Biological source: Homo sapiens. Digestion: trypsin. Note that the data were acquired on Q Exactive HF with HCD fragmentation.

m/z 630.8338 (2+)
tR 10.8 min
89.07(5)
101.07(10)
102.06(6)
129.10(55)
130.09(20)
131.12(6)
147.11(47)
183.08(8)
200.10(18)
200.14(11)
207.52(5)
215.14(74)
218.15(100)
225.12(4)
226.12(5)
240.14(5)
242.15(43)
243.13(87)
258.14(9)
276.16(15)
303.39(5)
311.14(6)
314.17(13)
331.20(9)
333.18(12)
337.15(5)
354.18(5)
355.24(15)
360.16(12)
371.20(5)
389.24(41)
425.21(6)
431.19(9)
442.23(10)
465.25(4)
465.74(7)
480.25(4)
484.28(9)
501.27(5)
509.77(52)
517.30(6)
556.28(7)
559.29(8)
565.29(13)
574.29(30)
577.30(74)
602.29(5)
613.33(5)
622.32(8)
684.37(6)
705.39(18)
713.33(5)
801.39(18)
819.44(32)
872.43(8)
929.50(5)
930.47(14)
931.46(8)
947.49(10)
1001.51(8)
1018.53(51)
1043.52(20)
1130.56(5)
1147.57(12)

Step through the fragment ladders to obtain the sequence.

With a charge of 2+, the precursor at m/z 630.8338 amounts to 1259.653 Da as a neutral molecule.

In the y series, reading runs from the C-terminus and begins at water plus a proton (19.018):
y1 147.11: +128.09 = K
y2 218.15: +71.04 = A
y3 333.18: +115.03 = D
y4 480.25: +147.07 = F
y5 577.30: +97.05 = P
y6 705.39: +128.09 = K
y7 819.44: +114.05 = N
y8 947.49: +128.05 = Q
y9 1018.53: +71.04 = A
y10 1147.57: +129.04 = E
From: last y ion; to: whole peptide (MH+); difference: 113.09 = L/I

Starting from a proton (1.007), the b series reads from the N-terminus:
b2 243.13: +242.12 = perhaps E + L/I, or K + N (order unknown)
b3 314.17: +71.04 = A
b4 442.23: +128.06 = Q
b5 556.28: +114.05 = N
b6 684.37: +128.09 = K
b? 1043.52: +359.15 = an open gap
MH+ - H2O - last b ion: 199.13 = perhaps A + K (order unknown)

This spectrum was matched to IEAQNKPFDAK, which has a computed mass of 1259.651 Da. The steps do not tell L from I, so the letters chosen there are not shown by the ladders.

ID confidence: near certain, 99%
Peak identities:
mz,ion
147.11,y(1)
218.15,y(2)
333.18,y(3)
480.25,y(4)
577.30,y(5)
705.39,y(6)
819.44,y(7)
947.49,y(8)
1018.53,y(9)
509.77,y(9)^2
1147.57,y(10)
574.29,y(10)^2
243.13,b(2)
314.17,b(3)
442.23,b(4)
556.28,b(5)
684.37,b(6)
1043.52,b(9)
129.10,y(1)-18
130.09,y(1)-17
200.14,y(2)-18
559.29,y(5)-18
930.47,y(8)-17
465.25,y(8)-18^2
465.74,y(8)-17^2
1001.51,y(9)-17
565.29,y(10)-18^2
225.12,b(2)-18
215.14,a(2)
622.32,p-17^2
200.10,int(AQ)
360.16,int(PFD)
431.19,int(PFDA)
101.07,immonium Q
102.06,immonium E